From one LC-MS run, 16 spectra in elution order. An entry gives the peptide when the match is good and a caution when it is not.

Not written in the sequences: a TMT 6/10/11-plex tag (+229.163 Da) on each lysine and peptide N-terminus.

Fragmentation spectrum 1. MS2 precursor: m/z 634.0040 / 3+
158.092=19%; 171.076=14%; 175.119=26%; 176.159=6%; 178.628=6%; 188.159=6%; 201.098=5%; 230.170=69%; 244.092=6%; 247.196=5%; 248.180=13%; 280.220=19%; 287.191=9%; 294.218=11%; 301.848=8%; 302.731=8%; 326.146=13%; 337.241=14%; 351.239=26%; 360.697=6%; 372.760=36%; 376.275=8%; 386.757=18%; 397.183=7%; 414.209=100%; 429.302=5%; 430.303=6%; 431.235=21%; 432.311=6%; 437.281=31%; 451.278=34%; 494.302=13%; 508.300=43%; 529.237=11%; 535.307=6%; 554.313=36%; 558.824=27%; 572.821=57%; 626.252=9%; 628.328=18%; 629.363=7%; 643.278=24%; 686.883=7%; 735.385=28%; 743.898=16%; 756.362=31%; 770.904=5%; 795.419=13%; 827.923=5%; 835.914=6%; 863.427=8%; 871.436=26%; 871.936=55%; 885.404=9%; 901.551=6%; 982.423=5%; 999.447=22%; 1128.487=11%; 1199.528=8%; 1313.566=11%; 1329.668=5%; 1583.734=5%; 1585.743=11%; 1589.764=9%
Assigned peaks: 175.119 [y1 +R]; 414.209 [y4 +AN[-17.0265]A]; 529.237 [y5 +D]; 643.278 [y6 +N]; 756.362 [y7 +L]; 885.404 [y8 +E]; 999.447 [y9 +N]; 1128.487 [y10 +E]; 1199.528 [y11 +A]; 1313.566 [y12 +N]; 294.218 [b1²⁺ +K]; 351.239 [b2²⁺ +N]; 386.757 [b3²⁺ +A]; 901.551 [b4 +E]; 451.278 [b4²⁺]; 508.300 [b5²⁺ +N]; 572.821 [b6²⁺ +E]; 629.363 [b7²⁺ +L]; 743.898 [b9²⁺ +ND]; 827.923 [b11²⁺ +AN[-17.0265]]; 158.092 [y1-NH3]; 326.146 [y3-NH3]; 397.183 [y4-NH3]; 626.252 [y6-NH3]; 982.423 [y9-NH3]; 735.385 [b9-NH3²⁺]; 770.904 [b10-NH3²⁺]; 628.328 [p-NH3³⁺]; 244.092 [int(EN)]; 230.170 [whole tag]
Candidate peptides:
- KNAENELNDAN[-17.0265]AR, 70%

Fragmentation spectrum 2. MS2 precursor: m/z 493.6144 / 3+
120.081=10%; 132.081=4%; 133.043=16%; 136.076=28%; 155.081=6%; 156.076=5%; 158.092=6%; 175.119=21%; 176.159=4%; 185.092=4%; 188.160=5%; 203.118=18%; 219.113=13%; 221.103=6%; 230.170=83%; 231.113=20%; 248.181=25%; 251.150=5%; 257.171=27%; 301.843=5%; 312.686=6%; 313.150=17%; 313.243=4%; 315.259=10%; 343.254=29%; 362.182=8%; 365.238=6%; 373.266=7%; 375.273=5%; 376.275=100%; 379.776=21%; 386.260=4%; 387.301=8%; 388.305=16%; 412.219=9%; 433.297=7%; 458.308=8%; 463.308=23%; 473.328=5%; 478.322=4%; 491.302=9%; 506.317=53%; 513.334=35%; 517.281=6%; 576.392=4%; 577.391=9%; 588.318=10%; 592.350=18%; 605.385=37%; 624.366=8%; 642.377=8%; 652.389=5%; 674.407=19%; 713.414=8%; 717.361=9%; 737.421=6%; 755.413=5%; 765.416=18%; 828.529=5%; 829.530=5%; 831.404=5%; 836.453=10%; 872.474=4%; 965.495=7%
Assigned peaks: 376.275 [y1 +K]; 463.308 [y2 +S]; 576.392 [y3 +L]; 517.281 [b3 +AES]; 588.318 [b4 +A]; 717.361 [b5 +E]; 831.404 [b6 +N]; 230.170 [whole tag]; 577.391 [y3+i]
Candidate peptides:
- AESAENALSK via the M+1 peak, 99%

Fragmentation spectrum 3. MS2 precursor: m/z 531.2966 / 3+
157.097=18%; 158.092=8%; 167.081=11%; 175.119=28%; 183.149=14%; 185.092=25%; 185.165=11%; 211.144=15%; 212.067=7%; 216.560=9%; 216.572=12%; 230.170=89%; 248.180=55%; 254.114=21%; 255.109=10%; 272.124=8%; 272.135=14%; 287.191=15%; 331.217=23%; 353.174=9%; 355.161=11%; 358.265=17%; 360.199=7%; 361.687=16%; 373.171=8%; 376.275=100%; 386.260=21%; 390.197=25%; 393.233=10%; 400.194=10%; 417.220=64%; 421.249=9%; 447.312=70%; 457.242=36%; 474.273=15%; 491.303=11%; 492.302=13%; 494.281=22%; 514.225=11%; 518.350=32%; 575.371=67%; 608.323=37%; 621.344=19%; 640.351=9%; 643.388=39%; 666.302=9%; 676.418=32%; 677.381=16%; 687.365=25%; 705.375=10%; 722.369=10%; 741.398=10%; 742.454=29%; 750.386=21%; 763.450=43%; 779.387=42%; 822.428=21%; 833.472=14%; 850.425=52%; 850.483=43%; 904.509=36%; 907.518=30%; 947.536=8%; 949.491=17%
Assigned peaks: 175.119 [y1 +R]; 640.351 [y6]; 741.398 [y7 +T]; 393.233 [b1 +Y]; 492.302 [b2 +V]; 621.344 [b3 +E]; 750.386 [b4 +E]; 158.092 [y1-NH3]; 494.281 [y4-H2O]; 230.170 [whole tag]
Candidate peptides:
- YVEEVTGASHIR via the M+2 peak, 60%

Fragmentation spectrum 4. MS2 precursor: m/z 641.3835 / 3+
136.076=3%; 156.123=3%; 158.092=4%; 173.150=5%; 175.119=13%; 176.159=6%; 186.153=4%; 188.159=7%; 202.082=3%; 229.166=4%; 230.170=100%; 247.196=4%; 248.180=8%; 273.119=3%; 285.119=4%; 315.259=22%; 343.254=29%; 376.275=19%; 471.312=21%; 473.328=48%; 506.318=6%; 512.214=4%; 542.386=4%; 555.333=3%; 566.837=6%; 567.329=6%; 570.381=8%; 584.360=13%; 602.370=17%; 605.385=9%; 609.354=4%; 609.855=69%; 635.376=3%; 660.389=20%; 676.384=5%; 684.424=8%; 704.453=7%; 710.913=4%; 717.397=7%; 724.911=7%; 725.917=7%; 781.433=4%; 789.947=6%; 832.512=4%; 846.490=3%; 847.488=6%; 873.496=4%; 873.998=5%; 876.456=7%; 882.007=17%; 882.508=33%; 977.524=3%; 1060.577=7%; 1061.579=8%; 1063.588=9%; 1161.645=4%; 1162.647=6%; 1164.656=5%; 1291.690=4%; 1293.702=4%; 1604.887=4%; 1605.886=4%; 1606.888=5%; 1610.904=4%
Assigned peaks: 376.275 [y1 +K]; 473.328 [y2 +P]; 602.370 [y3 +E]; 717.397 [y4 +D]; 676.384 [y7²⁺ +NYK]; 725.917 [y8²⁺ +V]; 789.947 [y9²⁺ +Q]; 343.254 [b1 +I]; 471.312 [b2 +Q]; 570.381 [b3 +V]; 684.424 [b4 +N]; 847.488 [b5 +Y]; 660.389 [b7²⁺ +KD]; 724.911 [b8²⁺ +E]; 584.360 [y3-H2O]; 781.433 [y9-NH3²⁺]; 315.259 [a1]; 542.386 [a3]; 635.376 [p-NH3³⁺]; 136.076 [immonium Y]; 230.170 [whole tag]
Candidate peptides:
- IQVNYKDEPK via the M+1 peak, 99%

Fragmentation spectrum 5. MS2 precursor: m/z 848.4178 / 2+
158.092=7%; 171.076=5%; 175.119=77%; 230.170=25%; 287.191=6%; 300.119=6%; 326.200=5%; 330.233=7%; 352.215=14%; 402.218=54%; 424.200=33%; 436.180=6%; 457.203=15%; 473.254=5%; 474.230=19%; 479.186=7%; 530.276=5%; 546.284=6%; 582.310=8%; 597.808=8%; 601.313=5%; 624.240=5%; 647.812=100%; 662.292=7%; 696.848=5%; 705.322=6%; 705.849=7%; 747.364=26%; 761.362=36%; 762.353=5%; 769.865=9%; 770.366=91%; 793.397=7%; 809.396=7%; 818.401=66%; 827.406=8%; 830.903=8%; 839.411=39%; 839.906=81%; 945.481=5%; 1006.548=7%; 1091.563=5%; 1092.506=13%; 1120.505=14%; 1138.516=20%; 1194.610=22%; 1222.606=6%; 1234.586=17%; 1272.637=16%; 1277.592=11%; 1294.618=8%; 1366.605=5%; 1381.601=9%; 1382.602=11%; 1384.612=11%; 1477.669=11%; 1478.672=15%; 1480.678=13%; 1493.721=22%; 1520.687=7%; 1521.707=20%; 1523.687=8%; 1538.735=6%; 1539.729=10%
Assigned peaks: no ion series assigned
Candidate peptides: unknown

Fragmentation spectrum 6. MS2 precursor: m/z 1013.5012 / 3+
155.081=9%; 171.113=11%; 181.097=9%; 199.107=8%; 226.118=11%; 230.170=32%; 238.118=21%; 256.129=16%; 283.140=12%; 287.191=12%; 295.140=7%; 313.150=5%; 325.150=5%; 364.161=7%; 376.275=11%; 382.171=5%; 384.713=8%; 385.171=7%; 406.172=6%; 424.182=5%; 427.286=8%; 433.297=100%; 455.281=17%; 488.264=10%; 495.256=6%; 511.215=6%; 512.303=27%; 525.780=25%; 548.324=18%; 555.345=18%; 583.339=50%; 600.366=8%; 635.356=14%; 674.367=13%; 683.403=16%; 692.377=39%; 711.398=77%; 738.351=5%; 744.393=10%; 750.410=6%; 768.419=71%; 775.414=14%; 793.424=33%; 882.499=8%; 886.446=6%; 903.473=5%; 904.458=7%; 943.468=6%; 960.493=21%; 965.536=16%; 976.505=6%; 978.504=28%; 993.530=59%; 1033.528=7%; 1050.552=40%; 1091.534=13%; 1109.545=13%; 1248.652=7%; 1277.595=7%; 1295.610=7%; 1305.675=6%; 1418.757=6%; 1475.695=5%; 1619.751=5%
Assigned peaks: no ion series assigned
Candidate peptides: not identified

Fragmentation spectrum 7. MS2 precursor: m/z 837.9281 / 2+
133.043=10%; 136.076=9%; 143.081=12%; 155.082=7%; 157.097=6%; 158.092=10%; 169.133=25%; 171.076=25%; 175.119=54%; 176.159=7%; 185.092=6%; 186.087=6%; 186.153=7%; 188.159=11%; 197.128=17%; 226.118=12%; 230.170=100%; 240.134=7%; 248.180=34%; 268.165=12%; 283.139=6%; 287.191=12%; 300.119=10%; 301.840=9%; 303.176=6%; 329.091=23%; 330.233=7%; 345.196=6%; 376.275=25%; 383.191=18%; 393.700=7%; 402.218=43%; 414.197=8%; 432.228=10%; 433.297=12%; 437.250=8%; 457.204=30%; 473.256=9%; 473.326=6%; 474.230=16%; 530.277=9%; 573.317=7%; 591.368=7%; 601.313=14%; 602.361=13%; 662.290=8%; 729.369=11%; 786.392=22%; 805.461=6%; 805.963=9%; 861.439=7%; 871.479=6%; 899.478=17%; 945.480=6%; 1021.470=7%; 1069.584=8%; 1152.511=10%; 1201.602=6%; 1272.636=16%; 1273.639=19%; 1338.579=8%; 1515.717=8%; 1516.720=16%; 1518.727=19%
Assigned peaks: 175.119 [y1 +R]; 474.230 [y4 +P[+15.9949]GE]; 662.290 [y6 +GM]; 945.480 [y9 +GLI]; 1201.602 [y12 +GAQ]; 1272.636 [y13 +A]; 287.191 [b1 +G]; 402.218 [b2 +D]; 473.256 [b3 +A]; 530.277 [b4 +G]; 601.313 [b5 +A]; 729.369 [b6 +Q]; 786.392 [b7 +G]; 899.478 [b8 +L]; 1069.584 [b10 +IG]; 158.092 [y1-NH3]; 457.204 [y4-NH3]; 573.317 [a5]; 871.479 [a8]; 300.119 [int(P[+15.9949]GE)]; 230.170 [whole tag]; 1273.639 [y13+i]
Candidate peptides:
- GDAGAQGLIGMP[+15.9949]GER via the M+1 peak, 99%

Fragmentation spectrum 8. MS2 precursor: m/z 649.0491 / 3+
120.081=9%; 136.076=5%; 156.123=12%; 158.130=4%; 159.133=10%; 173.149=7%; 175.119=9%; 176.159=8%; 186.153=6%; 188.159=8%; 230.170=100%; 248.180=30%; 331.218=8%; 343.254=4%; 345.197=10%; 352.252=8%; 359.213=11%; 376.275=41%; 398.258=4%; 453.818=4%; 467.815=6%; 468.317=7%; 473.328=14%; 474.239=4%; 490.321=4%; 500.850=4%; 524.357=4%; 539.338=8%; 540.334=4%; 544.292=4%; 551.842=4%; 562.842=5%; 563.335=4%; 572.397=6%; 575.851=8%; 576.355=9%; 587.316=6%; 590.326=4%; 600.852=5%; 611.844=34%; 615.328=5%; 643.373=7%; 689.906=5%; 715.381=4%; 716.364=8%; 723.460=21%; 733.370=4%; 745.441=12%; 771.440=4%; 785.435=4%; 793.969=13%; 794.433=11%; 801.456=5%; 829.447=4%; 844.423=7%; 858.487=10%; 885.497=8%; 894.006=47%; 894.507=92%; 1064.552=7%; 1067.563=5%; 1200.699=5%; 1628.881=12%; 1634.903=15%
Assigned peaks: 376.275 [y1 +K]; 539.338 [y2 +Y]; 723.460 [y4 +AL]; 793.969 [y10²⁺]; 359.213 [b1 +E]; 544.292 [b3 +AN]; 615.328 [b4 +A]; 611.844 [b7²⁺ +IKD[+21.9819]]; 785.435 [b10²⁺ +ALY]; 1200.699 [y6-NH3]; 600.852 [y6-NH3²⁺]; 331.218 [a1]; 643.373 [p-NH3³⁺]; 136.076 [immonium Y]; 230.170 [whole tag]
Candidate peptides:
- EANAIKDALYK with a sodium ion in place of a proton (+21.982 Da); the site is not settled, 90%

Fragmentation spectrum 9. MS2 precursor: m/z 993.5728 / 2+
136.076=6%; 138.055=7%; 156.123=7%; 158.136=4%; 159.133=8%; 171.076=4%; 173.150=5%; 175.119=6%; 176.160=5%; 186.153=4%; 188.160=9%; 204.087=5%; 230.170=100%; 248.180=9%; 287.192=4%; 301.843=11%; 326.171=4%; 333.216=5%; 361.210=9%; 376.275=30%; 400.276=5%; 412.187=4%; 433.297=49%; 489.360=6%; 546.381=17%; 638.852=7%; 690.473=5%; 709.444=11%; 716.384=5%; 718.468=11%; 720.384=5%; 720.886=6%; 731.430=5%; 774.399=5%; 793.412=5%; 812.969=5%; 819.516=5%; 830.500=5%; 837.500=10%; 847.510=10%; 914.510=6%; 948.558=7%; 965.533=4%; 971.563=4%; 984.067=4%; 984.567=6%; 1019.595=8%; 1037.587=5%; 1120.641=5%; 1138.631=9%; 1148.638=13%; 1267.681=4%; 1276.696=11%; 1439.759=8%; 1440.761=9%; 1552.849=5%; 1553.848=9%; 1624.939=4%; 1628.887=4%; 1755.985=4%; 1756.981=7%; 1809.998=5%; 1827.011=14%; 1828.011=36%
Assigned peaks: 376.275 [y1 +K]; 433.297 [y2 +G]; 546.381 [y3 +L]; 709.444 [y4 +Y]; 837.500 [y5 +Q]; 1037.587 [y7 +AE]; 1138.631 [y8 +T]; 1267.681 [y9 +E]; 1624.939 [y10 +K]; 812.969 [y10²⁺]; 361.210 [b1 +M]; 718.468 [b2 +K]; 847.510 [b3 +E]; 948.558 [b4 +T]; 1019.595 [b5 +A]; 1148.638 [b6 +E]; 1276.696 [b7 +Q]; 638.852 [b7²⁺]; 1439.759 [b8 +Y]; 720.384 [b8²⁺]; 1552.849 [b9 +L]; 333.216 [a1]; 690.473 [a2]; 819.516 [a3]; 1120.641 [a6]; 984.067 [p-H2O²⁺]; 136.076 [immonium Y]; 230.170 [whole tag]; 720.886 [b8²⁺+i]; 984.567 [p-H2O²⁺+i]; 1440.761 [b8+i]; 1553.848 [b9+i]
Candidate peptides:
- MKETAEQYLGK via the M+1 peak, 99%

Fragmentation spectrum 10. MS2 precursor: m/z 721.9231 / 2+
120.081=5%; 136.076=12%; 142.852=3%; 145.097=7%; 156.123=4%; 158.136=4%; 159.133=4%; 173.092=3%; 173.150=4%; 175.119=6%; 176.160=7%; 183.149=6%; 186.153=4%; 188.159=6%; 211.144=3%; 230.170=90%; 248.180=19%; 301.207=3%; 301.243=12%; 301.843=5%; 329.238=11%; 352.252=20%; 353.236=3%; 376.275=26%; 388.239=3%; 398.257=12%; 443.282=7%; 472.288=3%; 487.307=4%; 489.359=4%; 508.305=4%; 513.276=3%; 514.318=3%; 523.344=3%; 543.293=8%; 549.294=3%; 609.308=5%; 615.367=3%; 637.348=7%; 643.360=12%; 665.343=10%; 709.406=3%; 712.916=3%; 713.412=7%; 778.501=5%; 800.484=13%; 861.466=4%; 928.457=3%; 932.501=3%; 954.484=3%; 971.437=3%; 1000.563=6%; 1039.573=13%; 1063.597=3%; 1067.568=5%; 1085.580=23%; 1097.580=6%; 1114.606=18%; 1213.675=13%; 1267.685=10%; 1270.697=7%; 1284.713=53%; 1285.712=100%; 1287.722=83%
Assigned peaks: 376.275 [y1 +K]; 489.359 [y2 +L]; 778.501 [y5 +FAA]; 1000.563 [y7 +AE[+21.9819]]; 1114.606 [y8 +N]; 329.238 [b1 +V]; 443.282 [b2 +N]; 514.318 [b3 +A]; 665.343 [b4 +E[+21.9819]]; 954.484 [b7 +FAA]; 1067.568 [b8 +L]; 1097.580 [y8-NH3]; 549.294 [y8-NH3²⁺]; 301.243 [a1]; 637.348 [a4]; 1039.573 [a8]; 712.916 [p-H2O²⁺]; 713.412 [p-NH3²⁺]; 120.081 [immonium F]; 230.170 [whole tag]
Candidate peptides:
- VNAEFAALK with a sodium ion in place of a proton (+21.982 Da) (unlocalised), 90%

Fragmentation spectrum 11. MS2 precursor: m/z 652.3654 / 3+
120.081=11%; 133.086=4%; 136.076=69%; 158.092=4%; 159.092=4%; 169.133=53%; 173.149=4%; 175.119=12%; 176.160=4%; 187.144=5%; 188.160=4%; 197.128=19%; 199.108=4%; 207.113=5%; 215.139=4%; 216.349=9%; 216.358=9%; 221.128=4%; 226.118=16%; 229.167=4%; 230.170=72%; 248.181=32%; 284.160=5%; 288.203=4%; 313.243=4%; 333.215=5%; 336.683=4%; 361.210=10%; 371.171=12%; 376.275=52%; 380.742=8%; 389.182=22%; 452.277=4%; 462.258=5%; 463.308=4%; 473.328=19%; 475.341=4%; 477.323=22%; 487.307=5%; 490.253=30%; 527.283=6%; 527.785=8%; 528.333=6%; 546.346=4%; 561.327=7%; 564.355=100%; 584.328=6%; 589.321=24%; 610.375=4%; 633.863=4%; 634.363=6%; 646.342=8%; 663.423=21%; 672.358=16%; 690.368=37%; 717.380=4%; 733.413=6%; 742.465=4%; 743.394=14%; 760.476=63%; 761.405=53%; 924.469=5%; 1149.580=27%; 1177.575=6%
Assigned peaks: 376.275 [y1 +K]; 477.323 [y2 +T]; 564.355 [y3 +S]; 663.423 [y4 +V]; 760.476 [y5 +P]; 380.742 [y5²⁺]; 361.210 [b1 +M]; 490.253 [b2 +E]; 589.321 [b3 +V]; 690.368 [b4 +T]; 761.405 [b5 +A]; 924.469 [b6 +Y]; 546.346 [y3-H2O]; 742.465 [y5-H2O]; 672.358 [b4-H2O]; 743.394 [b5-H2O]; 1177.575 [b9-NH3]; 333.215 [a1]; 462.258 [a2]; 561.327 [a3]; 733.413 [a5]; 169.133 [int(VP-CO)]; 197.128 [int(VP)]; 284.160 [int(PVS)]; 136.076 [immonium Y]; 230.170 [whole tag]
Candidate peptides:
- MEVTAYNGVPVSTK via the M+1 peak, 95%

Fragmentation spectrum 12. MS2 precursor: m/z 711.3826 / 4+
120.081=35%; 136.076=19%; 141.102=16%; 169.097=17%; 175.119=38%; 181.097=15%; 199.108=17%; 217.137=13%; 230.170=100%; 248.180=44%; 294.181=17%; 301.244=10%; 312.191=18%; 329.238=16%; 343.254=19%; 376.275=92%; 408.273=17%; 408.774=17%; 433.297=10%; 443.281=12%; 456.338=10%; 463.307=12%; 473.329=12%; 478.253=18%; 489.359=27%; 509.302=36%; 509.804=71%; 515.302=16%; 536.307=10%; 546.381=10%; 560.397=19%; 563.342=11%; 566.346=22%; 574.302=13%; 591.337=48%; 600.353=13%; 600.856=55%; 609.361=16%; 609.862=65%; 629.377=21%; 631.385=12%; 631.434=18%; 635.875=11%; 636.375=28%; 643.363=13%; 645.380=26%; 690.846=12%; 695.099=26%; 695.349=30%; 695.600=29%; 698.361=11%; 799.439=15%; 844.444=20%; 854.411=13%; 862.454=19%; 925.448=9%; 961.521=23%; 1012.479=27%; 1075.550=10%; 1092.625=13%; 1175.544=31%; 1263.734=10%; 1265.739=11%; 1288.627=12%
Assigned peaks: 175.119 [y1 +R]; 854.411 [y8]; 925.448 [y9 +A]; 1012.479 [y10 +S]; 1175.544 [y11 +Y]; 1288.627 [y12 +I]; 478.253 [b2 +TM[+15.9949]]; 591.337 [b3 +I]; 862.454 [b6 +PSS]; 961.521 [b7 +V]; 844.444 [b6-H2O]; 563.342 [a3]; 136.076 [immonium Y]; 230.170 [whole tag]
Candidate peptides:
- TM[+15.9949]IPSSVIPAPTIIYSAGEGHALDR via the M+1 peak, 90%

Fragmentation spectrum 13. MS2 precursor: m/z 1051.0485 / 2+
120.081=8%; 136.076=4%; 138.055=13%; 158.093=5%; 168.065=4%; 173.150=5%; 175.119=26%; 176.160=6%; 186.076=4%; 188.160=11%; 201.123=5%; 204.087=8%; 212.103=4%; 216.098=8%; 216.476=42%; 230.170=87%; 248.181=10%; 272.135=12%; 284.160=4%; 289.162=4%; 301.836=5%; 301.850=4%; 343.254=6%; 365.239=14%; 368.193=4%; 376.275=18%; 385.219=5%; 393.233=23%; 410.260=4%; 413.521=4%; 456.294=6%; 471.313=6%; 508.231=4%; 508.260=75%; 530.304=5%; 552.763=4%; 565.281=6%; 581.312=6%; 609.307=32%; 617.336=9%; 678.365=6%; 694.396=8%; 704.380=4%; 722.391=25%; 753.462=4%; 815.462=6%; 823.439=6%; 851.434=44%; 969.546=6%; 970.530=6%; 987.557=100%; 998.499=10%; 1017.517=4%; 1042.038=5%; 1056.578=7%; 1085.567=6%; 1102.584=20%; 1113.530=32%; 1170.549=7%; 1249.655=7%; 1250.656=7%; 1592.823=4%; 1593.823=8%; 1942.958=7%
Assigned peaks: 175.119 [y1 +R]; 289.162 [y2 +N]; 530.304 [y4 +QL]; 617.336 [y5 +S]; 987.557 [y9]; 1102.584 [y10 +N[+0.9840]]; 1249.655 [y11 +F]; 1592.823 [y14 +TLE]; 393.233 [b1 +Y]; 508.260 [b2 +D]; 609.307 [b3 +T]; 722.391 [b4 +L]; 851.434 [b5 +E]; 998.499 [b6 +F]; 1113.530 [b7 +N[+0.9840]]; 1170.549 [b8 +G]; 158.093 [y1-NH3]; 272.135 [y2-NH3]; 385.219 [y3-NH3]; 969.546 [y9-H2O]; 970.530 [y9-NH3]; 1085.567 [y10-NH3]; 704.380 [b4-H2O]; 365.239 [a1]; 581.312 [a3]; 694.396 [a4]; 823.439 [a5]; 1042.038 [p-NH3²⁺]; 201.123 [int(LS)]; 216.098 [int(SQ)]; 120.081 [immonium F]; 136.076 [immonium Y]; 230.170 [whole tag]; 1250.656 [y11+i]; 1593.823 [y14+i]
Candidate peptides:
- YDTLEFN[+0.9840]GLSISQLNR via the M+1 peak, 90%

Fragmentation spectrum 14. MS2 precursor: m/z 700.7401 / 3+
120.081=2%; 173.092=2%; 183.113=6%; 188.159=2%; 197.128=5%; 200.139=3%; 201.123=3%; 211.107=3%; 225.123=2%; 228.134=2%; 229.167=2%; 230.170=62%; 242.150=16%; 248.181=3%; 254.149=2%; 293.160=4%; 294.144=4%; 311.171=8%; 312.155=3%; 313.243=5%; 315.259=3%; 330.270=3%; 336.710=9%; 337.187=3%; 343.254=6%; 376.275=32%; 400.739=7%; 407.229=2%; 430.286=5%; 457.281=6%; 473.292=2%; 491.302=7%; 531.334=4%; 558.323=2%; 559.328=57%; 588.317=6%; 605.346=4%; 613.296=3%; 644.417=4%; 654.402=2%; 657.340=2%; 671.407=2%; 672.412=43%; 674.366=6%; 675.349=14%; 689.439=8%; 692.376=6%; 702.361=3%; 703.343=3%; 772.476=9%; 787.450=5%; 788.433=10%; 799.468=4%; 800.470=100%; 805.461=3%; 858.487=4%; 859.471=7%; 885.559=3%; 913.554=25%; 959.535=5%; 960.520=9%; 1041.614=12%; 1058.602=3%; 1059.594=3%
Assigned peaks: no ion series assigned
Candidate peptides: none found

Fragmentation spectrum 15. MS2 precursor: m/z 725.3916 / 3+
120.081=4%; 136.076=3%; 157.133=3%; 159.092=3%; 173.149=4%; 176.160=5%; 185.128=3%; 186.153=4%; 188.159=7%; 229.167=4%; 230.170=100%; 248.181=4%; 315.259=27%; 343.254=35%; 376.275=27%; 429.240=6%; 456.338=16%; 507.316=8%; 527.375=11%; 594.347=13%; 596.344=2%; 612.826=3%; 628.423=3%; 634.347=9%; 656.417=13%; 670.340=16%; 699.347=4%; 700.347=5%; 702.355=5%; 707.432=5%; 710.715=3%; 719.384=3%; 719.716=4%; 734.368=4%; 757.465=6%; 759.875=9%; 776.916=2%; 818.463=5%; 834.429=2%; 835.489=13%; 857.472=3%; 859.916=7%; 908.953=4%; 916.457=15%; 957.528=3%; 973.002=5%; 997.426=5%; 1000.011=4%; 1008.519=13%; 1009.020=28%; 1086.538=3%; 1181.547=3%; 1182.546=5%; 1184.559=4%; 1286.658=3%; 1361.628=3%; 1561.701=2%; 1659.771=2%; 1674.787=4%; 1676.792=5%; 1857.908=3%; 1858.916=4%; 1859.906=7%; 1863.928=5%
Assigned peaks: 376.275 [y1 +K]; 507.316 [y2 +M]; 594.347 [y3 +S]; 707.432 [y4 +L]; 835.489 [y5 +Q]; 1086.538 [y7 +ND[+21.9819]]; 1286.658 [y9 +SI]; 759.875 [y11²⁺ +TM]; 859.916 [y13²⁺ +AE]; 916.457 [y14²⁺ +L]; 343.254 [b1 +I]; 456.338 [b2 +L]; 527.375 [b3 +A]; 656.417 [b4 +E]; 757.465 [b5 +T]; 818.463 [y5-NH3]; 700.347 [y10-H2O²⁺]; 957.528 [b7-H2O]; 315.259 [a1]; 628.423 [a4]; 719.384 [p-H2O³⁺]; 719.716 [p-NH3³⁺]; 157.133 [int(LA-CO)]; 185.128 [int(LA)]; 230.170 [whole tag]
Candidate peptides:
- ILAETMSINDQLSMK, carrying a sodium ion in place of a proton (+21.982 Da) at an undetermined site, 90%

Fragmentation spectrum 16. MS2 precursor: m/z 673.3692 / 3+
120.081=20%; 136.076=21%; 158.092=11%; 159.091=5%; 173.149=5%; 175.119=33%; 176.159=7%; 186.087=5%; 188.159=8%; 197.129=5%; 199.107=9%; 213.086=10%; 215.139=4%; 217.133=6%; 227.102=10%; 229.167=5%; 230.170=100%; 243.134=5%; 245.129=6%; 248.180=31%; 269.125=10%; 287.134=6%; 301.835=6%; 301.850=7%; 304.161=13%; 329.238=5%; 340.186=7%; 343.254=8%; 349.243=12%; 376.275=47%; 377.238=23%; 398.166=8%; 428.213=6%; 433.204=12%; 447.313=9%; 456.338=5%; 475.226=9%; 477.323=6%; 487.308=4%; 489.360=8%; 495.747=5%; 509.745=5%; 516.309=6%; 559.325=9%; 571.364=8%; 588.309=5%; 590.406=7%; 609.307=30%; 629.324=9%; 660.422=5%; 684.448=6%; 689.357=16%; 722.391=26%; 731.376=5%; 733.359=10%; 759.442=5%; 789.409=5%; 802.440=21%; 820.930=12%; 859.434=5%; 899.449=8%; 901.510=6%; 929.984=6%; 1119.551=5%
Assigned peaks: 175.119 [y1 +R]; 304.161 [y2 +E]; 433.204 [y3 +E]; 559.325 [y7²⁺]; 377.238 [b1 +F]; 899.449 [b5]; 158.092 [y1-NH3]; 287.134 [y2-NH3]; 689.357 [y9-H2O²⁺]; 349.243 [a1]; 731.376 [int(KDEE)]; 120.081 [immonium F]; 136.076 [immonium Y]; 230.170 [whole tag]
Candidate peptides:
- FPFYDLVKDEER via the M+2 peak, 80%

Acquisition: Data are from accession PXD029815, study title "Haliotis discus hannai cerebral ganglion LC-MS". Sample: Haliotis discus hannai. The study asks why abalone movement behaviour differs between day and night. Cerebral ganglia of Haliotis discus hannai were collected at midnight (group D) and noon (group L) and compared by TMT quantitative proteomics; the labelled peptide mix was fractionated into 10 fractions, each run once. The sample: run type: fraction series; material: cerebral ganglion; time of day: 00:00 (group D) and 12:00 (group L) mixed in TMT set. Proteins were cut into peptides with trypsin. The mass spectrometer used was LTQ FT, with HCD as the fragmentation method.